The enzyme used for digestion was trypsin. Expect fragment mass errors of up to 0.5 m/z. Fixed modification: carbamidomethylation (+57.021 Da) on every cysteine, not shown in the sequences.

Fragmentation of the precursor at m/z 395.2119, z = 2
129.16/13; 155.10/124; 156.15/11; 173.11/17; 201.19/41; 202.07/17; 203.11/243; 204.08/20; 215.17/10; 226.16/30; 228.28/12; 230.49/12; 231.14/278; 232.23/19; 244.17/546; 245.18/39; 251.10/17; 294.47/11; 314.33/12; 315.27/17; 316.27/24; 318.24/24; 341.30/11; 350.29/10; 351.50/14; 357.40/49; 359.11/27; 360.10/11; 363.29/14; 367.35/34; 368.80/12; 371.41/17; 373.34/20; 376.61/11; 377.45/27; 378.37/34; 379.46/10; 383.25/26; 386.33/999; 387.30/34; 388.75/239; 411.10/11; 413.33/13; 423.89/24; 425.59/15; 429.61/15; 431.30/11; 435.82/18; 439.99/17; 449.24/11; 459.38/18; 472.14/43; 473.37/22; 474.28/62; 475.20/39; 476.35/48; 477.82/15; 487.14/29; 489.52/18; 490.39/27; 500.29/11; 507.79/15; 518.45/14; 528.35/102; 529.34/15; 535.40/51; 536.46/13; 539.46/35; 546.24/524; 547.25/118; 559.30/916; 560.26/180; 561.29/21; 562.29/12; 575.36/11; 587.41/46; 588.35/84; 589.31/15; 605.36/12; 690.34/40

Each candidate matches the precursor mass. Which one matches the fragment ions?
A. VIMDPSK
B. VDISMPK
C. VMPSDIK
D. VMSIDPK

Option D, VMSIDPK. Series b and y, matched ions: 2 for A, 6 for B, 3 for C and 9 for D.

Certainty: very high
Peak assignments: 386.33 [precursor-H2O++]; 559.30 [y5]; 244.17 [y2]; 546.24 [b5]; 231.14 [b2]; 203.11 [a2]; 560.26 [y5 isotope]; 547.25 [b5 isotope]; 528.35 [b5-H2O]; 690.34 [y6]; 226.16 [y2-H2O]; 359.11 [y3]; 318.24 [b3]; 529.34 [b5-H2O isotope]